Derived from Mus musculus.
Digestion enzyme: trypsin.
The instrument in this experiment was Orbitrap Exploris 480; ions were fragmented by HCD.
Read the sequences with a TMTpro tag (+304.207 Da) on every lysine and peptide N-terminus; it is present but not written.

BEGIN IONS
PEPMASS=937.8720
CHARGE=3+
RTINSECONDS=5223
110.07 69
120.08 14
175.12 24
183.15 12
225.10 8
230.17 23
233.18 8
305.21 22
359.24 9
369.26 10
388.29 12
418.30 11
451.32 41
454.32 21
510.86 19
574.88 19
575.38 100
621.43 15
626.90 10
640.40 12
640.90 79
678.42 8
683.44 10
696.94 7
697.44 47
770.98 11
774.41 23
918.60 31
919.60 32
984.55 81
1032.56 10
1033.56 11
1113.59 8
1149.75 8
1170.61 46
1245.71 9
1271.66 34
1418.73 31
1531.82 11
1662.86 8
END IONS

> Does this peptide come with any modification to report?
Negative.

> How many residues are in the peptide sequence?
20 residues in total.

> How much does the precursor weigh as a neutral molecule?
M = (m/z − 1.00728) × 3 = 2810.594 Da.

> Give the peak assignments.
175.12,y1
359.24,y3
774.41,y7
984.55,y9
1113.59,y10
1170.61,y11
1271.66,y12
1418.73,y13
1531.82,y14
1662.86,y15
369.26,b1^2+
454.32,b3^2+
510.86,b4^2+
1149.75,b5
575.38,b5^2+
640.90,b6^2+
697.44,b7^2+
770.98,b8^2+
120.08,immonium F
305.21,intact tag

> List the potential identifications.
1) KVALEMLFTGEPISAQEALR - very high, 99%

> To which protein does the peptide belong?
Enoyl-CoA hydratase domain-containing protein 3, mitochondrial (Echdc3, Q9D7J9), residues 197 to 216.

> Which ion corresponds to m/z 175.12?
m/z 175.12, ion y1, the last residue (R), charge 1+.

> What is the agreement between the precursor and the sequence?
The calculated m/z is 937.8693, so the error is +2.9 ppm.